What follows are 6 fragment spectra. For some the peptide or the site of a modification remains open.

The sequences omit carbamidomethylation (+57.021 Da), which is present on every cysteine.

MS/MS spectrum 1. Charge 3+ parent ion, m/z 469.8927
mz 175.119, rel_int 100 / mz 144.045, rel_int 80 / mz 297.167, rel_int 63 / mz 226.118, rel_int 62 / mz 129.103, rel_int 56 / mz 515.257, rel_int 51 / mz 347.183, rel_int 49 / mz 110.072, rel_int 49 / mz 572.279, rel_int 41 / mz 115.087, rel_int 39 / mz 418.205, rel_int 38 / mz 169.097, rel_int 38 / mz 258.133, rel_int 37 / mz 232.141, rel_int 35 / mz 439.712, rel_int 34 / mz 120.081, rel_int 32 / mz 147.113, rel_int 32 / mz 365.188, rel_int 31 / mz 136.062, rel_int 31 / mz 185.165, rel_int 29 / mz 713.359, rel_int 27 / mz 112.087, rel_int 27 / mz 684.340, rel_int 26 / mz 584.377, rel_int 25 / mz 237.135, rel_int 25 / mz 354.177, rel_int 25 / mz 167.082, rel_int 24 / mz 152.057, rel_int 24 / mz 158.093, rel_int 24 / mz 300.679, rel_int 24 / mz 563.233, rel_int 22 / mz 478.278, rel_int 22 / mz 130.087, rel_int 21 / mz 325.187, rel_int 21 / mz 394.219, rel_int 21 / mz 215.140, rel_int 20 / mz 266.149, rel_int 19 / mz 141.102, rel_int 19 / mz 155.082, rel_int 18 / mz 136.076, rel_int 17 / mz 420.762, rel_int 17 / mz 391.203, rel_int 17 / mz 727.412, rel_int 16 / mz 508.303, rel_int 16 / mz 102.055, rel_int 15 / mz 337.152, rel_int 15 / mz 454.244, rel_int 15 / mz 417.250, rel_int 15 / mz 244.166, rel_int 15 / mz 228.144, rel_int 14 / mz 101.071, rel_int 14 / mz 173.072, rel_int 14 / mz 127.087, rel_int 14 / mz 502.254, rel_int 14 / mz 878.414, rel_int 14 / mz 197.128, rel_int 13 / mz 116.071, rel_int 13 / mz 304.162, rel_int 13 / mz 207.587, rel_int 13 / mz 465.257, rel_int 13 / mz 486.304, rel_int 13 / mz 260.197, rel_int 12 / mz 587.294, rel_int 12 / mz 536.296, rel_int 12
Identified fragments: 101.071 = imm. Q; 102.055 = imm. E; 110.072 = imm. H; 112.087 = imm. R-NH3; 158.093 = y1-NH3; 175.119 = y1; 237.135 = b2; 304.162 = y2; 347.183 = b3-H2O; 417.250 = y3; 478.278 = b4
Leading candidate: HVQITS(+79.97)SGTLER - toss-up; alternatively HVQIT(+79.97)SSGTLER - long shot; alternatively HVQITSS(+79.97)GTLER - long shot
Localization is not certain.

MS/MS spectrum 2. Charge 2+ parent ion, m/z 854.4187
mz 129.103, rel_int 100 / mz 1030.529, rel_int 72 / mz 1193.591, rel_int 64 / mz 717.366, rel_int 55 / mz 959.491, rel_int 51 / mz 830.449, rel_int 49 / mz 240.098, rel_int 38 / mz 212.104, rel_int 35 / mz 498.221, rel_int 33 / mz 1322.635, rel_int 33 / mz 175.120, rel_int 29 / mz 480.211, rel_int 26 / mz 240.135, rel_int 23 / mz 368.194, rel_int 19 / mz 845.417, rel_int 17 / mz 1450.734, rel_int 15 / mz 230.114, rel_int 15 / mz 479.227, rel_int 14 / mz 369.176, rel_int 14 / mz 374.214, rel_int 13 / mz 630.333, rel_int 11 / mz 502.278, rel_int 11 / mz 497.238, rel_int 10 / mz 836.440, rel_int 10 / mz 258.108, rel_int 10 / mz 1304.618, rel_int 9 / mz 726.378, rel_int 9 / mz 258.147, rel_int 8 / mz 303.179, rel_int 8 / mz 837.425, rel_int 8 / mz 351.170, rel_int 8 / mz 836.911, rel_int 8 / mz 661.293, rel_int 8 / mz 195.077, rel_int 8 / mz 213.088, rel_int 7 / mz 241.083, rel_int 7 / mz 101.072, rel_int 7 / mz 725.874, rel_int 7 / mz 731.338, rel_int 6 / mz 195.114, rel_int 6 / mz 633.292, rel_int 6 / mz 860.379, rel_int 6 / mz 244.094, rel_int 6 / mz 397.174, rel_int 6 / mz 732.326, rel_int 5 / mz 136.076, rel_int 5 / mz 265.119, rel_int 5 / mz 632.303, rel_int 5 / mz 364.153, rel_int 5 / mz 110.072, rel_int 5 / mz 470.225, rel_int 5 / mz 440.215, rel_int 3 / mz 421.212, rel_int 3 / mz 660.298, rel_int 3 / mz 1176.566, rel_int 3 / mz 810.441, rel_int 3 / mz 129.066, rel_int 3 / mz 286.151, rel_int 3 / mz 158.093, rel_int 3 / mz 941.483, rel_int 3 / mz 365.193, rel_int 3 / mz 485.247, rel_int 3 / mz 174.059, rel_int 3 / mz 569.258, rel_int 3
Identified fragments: 101.072 = a1; 136.076 = imm. Y; 158.093 = y1-NH3; 175.120 = y1; 230.114 = a2; 240.098 = b2-H2O; 240.135 = internal-EK-H2O; 241.083 = b2-NH3; 258.108 = b2; 258.147 = internal-EK; 286.151 = y2-NH3; 303.179 = y2; 364.153 = internal-EYA; 368.194 = b3-H2O; 369.176 = b3-NH3; 374.214 = y3; 421.212 = internal-KEY; 485.247 = y4-NH3; 497.238 = b4-H2O; 498.221 = b4-NH3; 502.278 = y4; 630.333 = y5; 660.298 = b5-H2O; 717.366 = y6; 725.874 = y12 2+; 726.378 = y12 2+ isotope; 731.338 = b6-H2O; 732.326 = b6-NH3; 830.449 = y7; 845.417 = precursor-H2O 2+; 860.379 = b7-H2O; 941.483 = y8-H2O; 959.491 = y8; 1030.529 = y9; 1176.566 = y10-NH3; 1193.591 = y10; 1304.618 = y11-H2O; 1322.635 = y11; 1450.734 = y12
Leading candidate: QEKEYAELSQQAQR - near certain

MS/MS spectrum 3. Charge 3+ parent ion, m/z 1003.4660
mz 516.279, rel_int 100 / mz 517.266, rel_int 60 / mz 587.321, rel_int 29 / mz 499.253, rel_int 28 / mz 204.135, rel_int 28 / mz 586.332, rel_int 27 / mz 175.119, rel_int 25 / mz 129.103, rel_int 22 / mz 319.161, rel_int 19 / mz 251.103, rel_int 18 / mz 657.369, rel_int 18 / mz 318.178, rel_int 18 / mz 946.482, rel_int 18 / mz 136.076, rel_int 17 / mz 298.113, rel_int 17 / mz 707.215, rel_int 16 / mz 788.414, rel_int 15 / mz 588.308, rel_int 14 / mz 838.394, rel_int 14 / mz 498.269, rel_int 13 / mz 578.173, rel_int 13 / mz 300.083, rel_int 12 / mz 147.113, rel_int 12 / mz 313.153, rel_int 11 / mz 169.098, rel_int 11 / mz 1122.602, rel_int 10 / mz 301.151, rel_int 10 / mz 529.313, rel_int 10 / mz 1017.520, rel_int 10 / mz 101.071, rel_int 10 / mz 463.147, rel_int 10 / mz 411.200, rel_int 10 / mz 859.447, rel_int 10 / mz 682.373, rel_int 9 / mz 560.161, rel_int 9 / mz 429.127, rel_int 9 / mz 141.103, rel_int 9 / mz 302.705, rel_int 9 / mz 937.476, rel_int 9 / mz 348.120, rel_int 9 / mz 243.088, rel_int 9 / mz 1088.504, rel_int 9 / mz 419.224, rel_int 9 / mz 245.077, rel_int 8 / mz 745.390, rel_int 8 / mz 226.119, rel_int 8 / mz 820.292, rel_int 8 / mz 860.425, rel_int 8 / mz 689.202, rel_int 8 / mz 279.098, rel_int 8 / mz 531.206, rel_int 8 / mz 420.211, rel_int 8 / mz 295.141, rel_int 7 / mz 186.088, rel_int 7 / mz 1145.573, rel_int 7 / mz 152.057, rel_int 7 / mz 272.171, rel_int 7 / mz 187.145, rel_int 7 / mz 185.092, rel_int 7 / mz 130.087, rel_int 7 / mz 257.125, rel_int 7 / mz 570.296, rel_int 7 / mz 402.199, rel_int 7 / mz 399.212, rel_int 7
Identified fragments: 101.071 = imm. Q; 175.119 = y1; 298.113 = b3-H3PO4; 411.200 = b4-H3PO4; 529.313 = y5; 586.332 = y6; 657.369 = y7; 788.414 = y8; 838.394 = y18 2+; 859.447 = y9; 946.482 = y10; 1017.520 = y11; 1145.573 = y12
Leading candidate: NNS(+79.97)ITGLIQQPSPGSSSDQASAMAGPSAVR - toss-up; alternatively NNSITGLIQQPS(+79.97)PGSSSDQASAMAGPSAVR - long shot; alternatively NNSIT(+79.97)GLIQQPSPGSSSDQASAMAGPSAVR - long shot
Localization is not certain.

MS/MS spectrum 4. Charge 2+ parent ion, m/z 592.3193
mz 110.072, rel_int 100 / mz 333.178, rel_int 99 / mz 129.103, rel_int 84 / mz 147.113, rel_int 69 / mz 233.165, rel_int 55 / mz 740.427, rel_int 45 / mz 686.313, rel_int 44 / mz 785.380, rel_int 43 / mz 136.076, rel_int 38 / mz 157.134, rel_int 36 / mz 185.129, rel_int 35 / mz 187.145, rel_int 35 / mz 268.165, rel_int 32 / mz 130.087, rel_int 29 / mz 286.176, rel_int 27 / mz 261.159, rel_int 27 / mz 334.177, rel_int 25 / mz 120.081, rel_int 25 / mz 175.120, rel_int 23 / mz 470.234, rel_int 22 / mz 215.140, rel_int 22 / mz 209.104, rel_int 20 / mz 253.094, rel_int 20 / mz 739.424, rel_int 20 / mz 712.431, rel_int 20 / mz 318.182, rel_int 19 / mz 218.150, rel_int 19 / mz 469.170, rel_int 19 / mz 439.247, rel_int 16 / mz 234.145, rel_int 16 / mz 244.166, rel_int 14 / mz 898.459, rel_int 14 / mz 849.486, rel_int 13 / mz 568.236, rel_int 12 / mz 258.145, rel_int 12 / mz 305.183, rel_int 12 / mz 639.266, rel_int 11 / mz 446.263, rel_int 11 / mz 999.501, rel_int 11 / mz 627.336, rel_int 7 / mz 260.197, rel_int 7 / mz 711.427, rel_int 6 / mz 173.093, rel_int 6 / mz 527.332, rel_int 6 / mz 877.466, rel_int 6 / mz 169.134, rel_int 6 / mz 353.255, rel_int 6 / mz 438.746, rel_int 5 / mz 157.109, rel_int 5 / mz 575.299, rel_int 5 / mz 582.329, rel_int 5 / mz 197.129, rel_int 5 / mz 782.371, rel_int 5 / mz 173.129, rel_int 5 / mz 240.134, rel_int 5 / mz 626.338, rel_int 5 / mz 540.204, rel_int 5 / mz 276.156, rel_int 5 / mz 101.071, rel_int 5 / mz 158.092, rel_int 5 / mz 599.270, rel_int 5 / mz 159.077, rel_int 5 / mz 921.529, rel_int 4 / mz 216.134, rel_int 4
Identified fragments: 110.072 = imm. H; 129.103 = y1-H2O; 130.087 = y1-NH3; 147.113 = y1; 157.134 = a2; 173.093 = internal-AT; 185.129 = b2; 187.145 = internal-TL-CO; 197.129 = internal-TL-H2O; 215.140 = internal-TL; 218.150 = y2; 253.094 = internal-HD; 268.165 = b3-H2O; 286.176 = b3; 333.178 = y3; 469.170 = internal-SEHD; 470.234 = y4; 599.270 = y5; 686.313 = y6; 785.380 = y7; 898.459 = y8; 999.501 = y9
Leading candidate: LATLVSEHDAK - near certain

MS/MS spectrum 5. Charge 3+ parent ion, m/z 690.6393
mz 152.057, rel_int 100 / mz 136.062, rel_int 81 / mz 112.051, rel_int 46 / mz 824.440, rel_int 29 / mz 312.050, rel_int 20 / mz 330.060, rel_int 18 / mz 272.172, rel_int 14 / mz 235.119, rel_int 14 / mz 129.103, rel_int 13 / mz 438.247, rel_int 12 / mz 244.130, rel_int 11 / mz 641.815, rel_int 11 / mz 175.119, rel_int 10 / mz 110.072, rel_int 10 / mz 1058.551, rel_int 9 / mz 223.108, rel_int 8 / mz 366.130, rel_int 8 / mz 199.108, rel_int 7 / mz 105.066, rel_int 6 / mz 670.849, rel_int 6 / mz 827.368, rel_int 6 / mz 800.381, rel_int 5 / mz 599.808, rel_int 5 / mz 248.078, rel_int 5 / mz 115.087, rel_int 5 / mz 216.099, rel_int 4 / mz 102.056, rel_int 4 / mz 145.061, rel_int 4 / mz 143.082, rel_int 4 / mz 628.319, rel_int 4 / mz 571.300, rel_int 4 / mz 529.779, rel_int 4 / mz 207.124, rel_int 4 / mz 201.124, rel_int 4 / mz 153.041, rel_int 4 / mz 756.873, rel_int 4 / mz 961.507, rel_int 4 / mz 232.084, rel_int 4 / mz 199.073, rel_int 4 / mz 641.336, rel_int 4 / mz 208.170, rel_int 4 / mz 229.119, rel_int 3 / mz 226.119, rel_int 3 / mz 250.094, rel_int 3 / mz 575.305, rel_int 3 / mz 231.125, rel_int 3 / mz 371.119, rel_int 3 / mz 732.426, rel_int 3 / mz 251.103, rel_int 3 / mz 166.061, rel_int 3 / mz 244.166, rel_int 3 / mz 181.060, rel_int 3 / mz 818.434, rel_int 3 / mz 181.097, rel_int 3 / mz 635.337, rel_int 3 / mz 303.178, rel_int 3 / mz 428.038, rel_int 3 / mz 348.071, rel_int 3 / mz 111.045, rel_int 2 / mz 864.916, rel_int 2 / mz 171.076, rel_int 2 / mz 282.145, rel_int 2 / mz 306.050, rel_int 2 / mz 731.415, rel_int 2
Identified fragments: 102.056 = imm. E; 110.072 = imm. H; 145.061 = b2; 175.119 = y1; 226.119 = b3-H2O; 244.130 = b3; 303.178 = y3; 529.779 = y10 2+; 571.300 = y11-H3PO4 2+; 599.808 = y12-H3PO4 2+; 628.319 = y6; 670.849 = y14-H3PO4 2+; 756.873 = y16-H3PO4 2+; 800.381 = y17-H3PO4 2+; 824.440 = y8; 864.916 = y18-H3PO4 2+; 961.507 = y9; 1058.551 = y10
Leading candidate: SGVESGDAAGT(+79.97)PHPVSTHGAR - near certain

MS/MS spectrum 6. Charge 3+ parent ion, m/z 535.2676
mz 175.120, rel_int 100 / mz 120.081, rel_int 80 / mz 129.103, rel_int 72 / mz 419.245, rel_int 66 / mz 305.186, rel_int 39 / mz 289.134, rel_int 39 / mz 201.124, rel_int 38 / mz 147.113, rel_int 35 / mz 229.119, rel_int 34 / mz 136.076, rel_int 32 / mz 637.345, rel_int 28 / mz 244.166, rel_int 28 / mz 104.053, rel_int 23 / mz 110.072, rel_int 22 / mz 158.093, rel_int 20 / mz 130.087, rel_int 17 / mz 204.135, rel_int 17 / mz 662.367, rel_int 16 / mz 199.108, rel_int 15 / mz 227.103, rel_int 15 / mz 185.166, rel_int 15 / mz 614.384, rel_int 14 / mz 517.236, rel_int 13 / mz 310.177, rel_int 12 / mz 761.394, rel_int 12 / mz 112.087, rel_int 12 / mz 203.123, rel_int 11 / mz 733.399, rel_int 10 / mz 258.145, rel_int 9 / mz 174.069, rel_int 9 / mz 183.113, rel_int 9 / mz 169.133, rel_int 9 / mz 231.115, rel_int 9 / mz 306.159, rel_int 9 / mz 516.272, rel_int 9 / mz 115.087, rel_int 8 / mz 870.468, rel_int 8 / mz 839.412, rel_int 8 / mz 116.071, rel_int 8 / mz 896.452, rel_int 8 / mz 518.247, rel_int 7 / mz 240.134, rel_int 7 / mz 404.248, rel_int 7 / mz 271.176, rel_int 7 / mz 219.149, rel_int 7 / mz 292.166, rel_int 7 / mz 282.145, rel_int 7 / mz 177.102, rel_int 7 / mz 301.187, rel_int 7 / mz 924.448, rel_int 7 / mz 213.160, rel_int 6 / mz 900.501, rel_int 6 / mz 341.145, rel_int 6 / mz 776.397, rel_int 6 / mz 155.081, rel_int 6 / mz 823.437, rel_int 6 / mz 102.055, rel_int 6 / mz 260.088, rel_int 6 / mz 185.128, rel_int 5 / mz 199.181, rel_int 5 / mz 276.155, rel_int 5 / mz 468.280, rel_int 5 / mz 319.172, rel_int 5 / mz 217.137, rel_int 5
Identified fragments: 102.055 = imm. E; 120.081 = imm. F; 129.103 = y1-H2O; 130.087 = y1-NH3; 147.113 = y1; 177.102 = a2; 258.145 = y2-H2O; 276.155 = y2; 404.248 = y3; 614.384 = y5; 900.501 = y8
Leading candidate: FGSDAPENATPLKEK - very likely

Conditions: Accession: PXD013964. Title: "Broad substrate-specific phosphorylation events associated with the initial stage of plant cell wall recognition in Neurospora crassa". The origin of the sample is Neurospora crassa. Proteins were proteolysed with trypsin. The spectra were recorded on Q Exactive.